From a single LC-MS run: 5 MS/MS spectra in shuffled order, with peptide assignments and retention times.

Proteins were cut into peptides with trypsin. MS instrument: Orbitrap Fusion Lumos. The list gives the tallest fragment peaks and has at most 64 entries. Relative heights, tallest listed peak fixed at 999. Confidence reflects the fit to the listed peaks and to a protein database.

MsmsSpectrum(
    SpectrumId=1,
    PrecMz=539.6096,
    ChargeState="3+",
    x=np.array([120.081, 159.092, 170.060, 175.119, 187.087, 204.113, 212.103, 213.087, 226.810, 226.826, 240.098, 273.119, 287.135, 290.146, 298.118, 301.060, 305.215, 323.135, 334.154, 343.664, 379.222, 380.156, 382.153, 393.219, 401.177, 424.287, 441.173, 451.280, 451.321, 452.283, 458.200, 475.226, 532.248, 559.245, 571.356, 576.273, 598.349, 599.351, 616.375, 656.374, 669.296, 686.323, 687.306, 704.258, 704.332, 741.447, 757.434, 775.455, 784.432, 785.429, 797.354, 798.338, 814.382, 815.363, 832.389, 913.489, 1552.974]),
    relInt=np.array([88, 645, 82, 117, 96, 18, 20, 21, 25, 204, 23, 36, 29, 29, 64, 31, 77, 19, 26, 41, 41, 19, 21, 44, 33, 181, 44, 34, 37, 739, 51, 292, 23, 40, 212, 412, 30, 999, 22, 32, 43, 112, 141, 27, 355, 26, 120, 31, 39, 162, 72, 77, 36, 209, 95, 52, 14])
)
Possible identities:
- [TMTpro]-FFWQQTGQDR (prob. 99%)
Peak assignments: b2 at 599.35; b1 at 452.28; W immonium at 159.09; y5 at 576.27; y6 at 704.33; y4 at 475.23; a2 at 571.36; y7-NH3 at 815.36; a1 at 424.29; b3 at 785.43; y6-NH3 at 687.31; a3 at 757.43; y1 at 175.12; y6-H2O at 686.32; y7 at 832.39; F immonium at 120.08; whole tag at 305.22; b4 at 913.49; y4-NH3 at 458.20; y6-H2O++ at 343.66; y5-NH3 at 559.25; y2-NH3 at 273.12; y7-H2O at 814.38; y3-NH3 at 401.18; y2 at 290.15; internal QTG at 287.14; internal FW at 334.15
RT (min): 73.8

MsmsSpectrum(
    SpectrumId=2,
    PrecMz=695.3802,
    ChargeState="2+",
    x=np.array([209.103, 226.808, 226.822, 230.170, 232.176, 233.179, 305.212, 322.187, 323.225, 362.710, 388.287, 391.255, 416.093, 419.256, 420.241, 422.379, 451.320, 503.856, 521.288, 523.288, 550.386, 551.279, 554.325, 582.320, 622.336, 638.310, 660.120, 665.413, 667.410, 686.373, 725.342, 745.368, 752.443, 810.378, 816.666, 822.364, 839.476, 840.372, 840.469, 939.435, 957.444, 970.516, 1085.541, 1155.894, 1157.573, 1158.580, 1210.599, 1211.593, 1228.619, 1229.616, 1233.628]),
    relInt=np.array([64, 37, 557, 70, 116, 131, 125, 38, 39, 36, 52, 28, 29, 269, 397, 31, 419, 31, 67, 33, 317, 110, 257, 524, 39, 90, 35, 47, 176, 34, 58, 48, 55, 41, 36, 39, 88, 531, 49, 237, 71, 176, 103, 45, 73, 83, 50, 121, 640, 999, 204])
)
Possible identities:
- [TMTpro]-DMSSDVK[TMTpro] (prob. 99%)
Peak assignments: b5 at 840.37; y1 at 451.32; b1 at 420.24; y2 at 550.39; b6 at 939.44; y6 at 970.52; whole tag at 305.21; b2 at 551.28; b3 at 638.31; y5 at 839.48; b4 at 725.34; y4 at 752.44; y3 at 665.41; b5-H2O at 822.36; precursor-H2O++ at 686.37; a2 at 523.29
RT (min): 44.7

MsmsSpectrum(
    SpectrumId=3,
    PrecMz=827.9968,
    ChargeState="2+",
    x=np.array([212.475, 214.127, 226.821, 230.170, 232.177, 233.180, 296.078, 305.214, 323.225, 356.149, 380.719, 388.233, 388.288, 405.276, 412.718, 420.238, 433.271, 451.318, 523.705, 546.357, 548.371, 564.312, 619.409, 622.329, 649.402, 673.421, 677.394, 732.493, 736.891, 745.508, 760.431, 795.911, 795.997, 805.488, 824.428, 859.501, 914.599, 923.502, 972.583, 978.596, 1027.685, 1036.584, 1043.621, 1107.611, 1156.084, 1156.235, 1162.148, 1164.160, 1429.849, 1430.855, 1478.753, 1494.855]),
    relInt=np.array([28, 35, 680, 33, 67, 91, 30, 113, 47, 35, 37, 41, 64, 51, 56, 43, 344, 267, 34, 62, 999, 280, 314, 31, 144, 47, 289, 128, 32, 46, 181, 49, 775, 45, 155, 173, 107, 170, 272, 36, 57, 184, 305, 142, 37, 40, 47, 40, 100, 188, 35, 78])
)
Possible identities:
- [TMTpro]-QMIM[Oxidation]VLAPK[TMTpro] (prob. 99%)
Peak assignments: y2 at 548.37; precursor-CH4SO++ at 796.00; b1 at 433.27; y3 at 619.41; b7-CH4SO at 1043.62; b3 at 677.39; b2 at 564.31; b6-CH4SO at 972.58; y1 at 451.32; b6 at 1036.58; b4-CH4SO at 760.43; b5-CH4SO at 859.50; b5 at 923.50; b4 at 824.43; a3 at 649.40; b7 at 1107.61; y4 at 732.49; whole tag at 305.21; y6-CH4SO at 914.60; y7-CH4SO at 1027.69; a1 at 405.28; y6 at 978.60
RT (min): 72.5

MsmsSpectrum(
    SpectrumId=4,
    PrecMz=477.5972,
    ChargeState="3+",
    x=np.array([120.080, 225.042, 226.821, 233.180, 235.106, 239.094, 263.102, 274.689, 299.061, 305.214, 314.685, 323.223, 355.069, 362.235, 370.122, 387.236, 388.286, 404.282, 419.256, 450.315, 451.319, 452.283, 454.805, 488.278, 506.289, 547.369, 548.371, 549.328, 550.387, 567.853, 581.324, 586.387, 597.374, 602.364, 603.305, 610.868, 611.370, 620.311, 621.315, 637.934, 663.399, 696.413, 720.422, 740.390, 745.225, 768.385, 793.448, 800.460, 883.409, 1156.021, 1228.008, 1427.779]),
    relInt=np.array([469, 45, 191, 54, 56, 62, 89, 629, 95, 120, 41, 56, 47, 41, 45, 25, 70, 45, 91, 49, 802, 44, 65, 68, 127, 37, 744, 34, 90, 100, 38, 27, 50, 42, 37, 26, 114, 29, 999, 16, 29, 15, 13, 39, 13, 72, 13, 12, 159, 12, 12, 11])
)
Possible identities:
- [TMTpro]-GGSDFDPK[TMTpro] (prob. 99%)
Peak assignments: b4 at 621.32; y1 at 451.32; y2 at 548.37; y2++ at 274.69; F immonium at 120.08; b6 at 883.41; b3 at 506.29; whole tag at 305.21; b2 at 419.26; internal DF at 263.10; b5 at 768.39; b3-H2O at 488.28; internal DF-CO at 235.11; b1 at 362.24; a5 at 740.39; b4-H2O at 603.31; y3 at 663.40
RT (min): 48.8

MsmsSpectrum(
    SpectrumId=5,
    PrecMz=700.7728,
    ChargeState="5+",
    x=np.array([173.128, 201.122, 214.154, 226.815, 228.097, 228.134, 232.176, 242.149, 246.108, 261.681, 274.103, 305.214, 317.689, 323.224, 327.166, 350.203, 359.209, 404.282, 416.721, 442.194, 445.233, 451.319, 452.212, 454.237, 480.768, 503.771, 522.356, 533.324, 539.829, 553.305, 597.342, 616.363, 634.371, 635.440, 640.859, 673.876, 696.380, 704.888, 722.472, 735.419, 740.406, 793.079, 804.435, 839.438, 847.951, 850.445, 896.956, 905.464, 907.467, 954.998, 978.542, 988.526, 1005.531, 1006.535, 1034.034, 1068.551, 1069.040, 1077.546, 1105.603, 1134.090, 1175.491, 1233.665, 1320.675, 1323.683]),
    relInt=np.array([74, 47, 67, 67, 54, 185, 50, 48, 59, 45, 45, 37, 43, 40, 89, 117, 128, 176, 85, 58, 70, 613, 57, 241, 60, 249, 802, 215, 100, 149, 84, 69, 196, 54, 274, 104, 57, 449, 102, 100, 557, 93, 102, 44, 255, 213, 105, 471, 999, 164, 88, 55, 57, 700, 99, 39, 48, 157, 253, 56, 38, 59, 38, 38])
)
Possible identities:
- [TMTpro]-VETTDGVVQLSGTVDSQAQSDRAESIAK[TMTpro] (prob. 99%)
Peak assignments: b6 at 907.47; y2 at 522.36; b7 at 1006.54; y1 at 451.32; y11++ at 740.41; y14++ at 905.46; y10++ at 704.89; y9++ at 640.86; y13++ at 847.95; b8 at 1105.60; b2 at 533.32; b5 at 850.45; b3 at 634.37; internal VQ at 228.13; b1 at 404.28; y15++ at 955.00; y18++ at 1077.55; y14-NH3++ at 896.96; y12++ at 804.44; y4 at 722.47; y7++ at 539.83; b4 at 735.42; y17++ at 1034.03; a7 at 978.54; y8++ at 597.34; internal LS-CO at 173.13; b3-H2O at 616.36; internal QL-CO at 214.15; internal SGT at 246.11; b9 at 1233.67; y16++ at 1005.53; y10-NH3++ at 696.38; y19++ at 1134.09; b7-H2O at 988.53; internal SGT-H2O at 228.10; y3 at 635.44; internal QL at 242.15; y18-NH3++ at 1069.04; internal LS at 201.12; y2++ at 261.68; internal TDG at 274.10; y13-NH3++ at 839.44; y18-H2O++ at 1068.55; whole tag at 305.21
RT (min): 66.0